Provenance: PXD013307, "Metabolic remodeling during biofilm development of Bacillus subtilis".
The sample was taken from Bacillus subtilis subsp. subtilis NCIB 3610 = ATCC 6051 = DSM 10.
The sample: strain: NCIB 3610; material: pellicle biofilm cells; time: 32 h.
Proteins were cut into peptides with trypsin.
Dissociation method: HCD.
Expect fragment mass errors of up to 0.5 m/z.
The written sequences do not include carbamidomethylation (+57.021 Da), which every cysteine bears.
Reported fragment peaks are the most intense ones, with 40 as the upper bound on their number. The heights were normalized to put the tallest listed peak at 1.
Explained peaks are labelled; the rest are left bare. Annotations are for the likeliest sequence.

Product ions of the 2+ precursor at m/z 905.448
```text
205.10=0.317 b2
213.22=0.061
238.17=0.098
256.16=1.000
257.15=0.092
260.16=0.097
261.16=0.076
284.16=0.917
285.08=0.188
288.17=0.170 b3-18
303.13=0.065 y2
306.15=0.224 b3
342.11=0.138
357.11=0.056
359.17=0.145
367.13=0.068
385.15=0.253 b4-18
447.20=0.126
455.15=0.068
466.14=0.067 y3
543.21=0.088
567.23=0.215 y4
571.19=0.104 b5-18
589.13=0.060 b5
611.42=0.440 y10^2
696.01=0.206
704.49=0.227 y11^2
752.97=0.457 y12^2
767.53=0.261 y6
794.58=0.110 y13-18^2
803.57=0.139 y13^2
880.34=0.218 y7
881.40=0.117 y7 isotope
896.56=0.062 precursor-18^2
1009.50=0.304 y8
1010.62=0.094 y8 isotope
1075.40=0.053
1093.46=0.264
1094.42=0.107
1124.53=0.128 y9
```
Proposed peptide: GFTPWPDELAETYRK [99%]
Modifications: none | Backbone bonds with an ion: 11 of 14 | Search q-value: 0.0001 | Protein match: 2,3-dihydroxybenzoate-AMP ligase (dhbE, P40871) | Species: Bacillus subtilis | Residues the ladder does not order: G1-F2, A10-E11, R14-K15